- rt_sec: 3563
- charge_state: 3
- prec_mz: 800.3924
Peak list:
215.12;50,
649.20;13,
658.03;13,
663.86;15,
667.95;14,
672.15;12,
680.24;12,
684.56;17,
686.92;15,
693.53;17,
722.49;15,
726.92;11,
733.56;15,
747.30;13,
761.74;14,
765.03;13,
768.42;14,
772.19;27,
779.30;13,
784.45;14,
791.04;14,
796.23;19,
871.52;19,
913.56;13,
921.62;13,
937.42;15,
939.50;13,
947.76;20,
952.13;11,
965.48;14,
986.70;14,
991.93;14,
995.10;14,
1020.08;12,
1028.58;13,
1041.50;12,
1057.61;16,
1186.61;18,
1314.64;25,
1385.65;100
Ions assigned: none made
Shortlist: no reliable match
Observed mass: 2398.155 Da

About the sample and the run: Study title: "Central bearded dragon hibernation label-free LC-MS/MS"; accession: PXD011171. The sample derives from Pogona vitticeps. Protease: trypsin. Acquisition instrument: Orbitrap Fusion Lumos. Fragment tolerance: 0.5 m/z.